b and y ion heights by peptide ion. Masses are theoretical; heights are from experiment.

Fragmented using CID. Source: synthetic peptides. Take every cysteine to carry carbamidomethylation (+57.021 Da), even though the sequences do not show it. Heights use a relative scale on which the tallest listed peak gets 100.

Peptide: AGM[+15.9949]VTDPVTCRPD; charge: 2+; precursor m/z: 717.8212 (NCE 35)
231.098	5	y2
276.101	13	b3
375.170	12	b4
387.199	15	y3
476.217	15	b5
530.740	3	y9++
547.229	14	y4
580.274	2	y10++
591.244	42	b6
602.776	28	b11++
648.277	52	y5
651.302	7	b12++
653.792	10	y11++
682.303	14	y12++
688.297	2	b7
747.345	3	y6
787.365	40	b8
844.398	100	y7
888.413	14	b9
959.425	63	y8
1048.444	12	b10
1060.473	41	y9
1159.541	15	y10
1204.545	15	b11

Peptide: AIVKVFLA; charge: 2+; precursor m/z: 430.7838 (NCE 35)
185.128	36	b2
203.139	6	y2
284.197	8	b3
289.189	1	y5++
338.723	4	y6++
350.207	4	y3
386.260	48	b7++
395.265	4	y7++
412.292	4	b4
449.276	5	y4
511.360	7	b5
577.371	13	y5
658.429	15	b6
676.439	100	y6
771.513	46	b7

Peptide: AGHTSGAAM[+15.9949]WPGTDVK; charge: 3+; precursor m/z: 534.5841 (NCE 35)
246.181	11	y2
308.669	24	y6++
327.154	3	b8++
361.208	2	y3
400.671	36	b9++
401.708	18	y7++
462.256	5	y4
475.226	14	y8++
493.711	100	b10++
511.226	7	b6
519.277	9	y5
542.237	4	b11++
570.748	2	b12++
582.263	4	b7
616.330	96	y6
618.290	4	y12++
621.272	2	b13++
653.300	13	b8
668.814	2	y13++
678.786	21	b14++
728.320	12	b15++
800.336	24	b9
802.409	32	y7
949.445	2	y8
986.415	13	b10

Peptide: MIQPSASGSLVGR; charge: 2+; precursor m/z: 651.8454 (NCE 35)
232.140	4	y2
245.132	6	b2
331.209	2	y3
373.190	27	b3
373.711	4	y8++
444.293	2	y4
465.754	3	y10++
529.783	27	y11++
531.325	2	y5
586.325	1	y12++
588.346	6	y6
628.312	4	b6
675.378	9	y7
715.344	2	b7
746.416	2	y8
833.448	2	y9
930.500	100	y10
1058.559	6	y11
1071.550	3	b11

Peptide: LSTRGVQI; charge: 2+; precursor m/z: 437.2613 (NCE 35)
132.102	8	y1
201.123	17	b2
260.160	8	y2
337.203	51	y6++
359.229	100	y3
371.714	53	b7++
380.719	5	y7++
416.250	2	y4
458.272	4	b4
515.294	3	b5
572.352	1	y5
614.362	28	b6
673.399	22	y6
742.421	30	b7
760.431	6	y7

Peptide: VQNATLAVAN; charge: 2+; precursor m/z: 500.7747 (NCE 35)
228.134	39	b2
342.177	10	b3
413.214	5	b4
487.287	2	y5
588.335	31	y6
627.346	3	b6
659.372	73	y7
698.383	1	b7
773.415	100	y8
797.452	12	b8
868.489	3	b9
901.474	2	y9

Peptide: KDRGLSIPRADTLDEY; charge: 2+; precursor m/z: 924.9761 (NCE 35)
400.230	2	b3
426.151	1	y3
512.307	2	b9++
547.825	1	b10++
570.336	1	b5
596.796	5	y10++
605.339	32	b11++
640.282	2	y5
655.862	1	b12++
657.368	1	b6
696.854	1	y12++
712.404	5	b13++
725.365	6	y13++
770.452	100	b7
803.415	45	y14++
826.346	3	y7
834.439	24	b15++
860.929	10	y15++
867.505	2	b8
1023.606	1	b9
1079.500	5	y9
1192.584	2	y10
1209.670	2	b11
1279.616	1	y11
1449.722	4	y13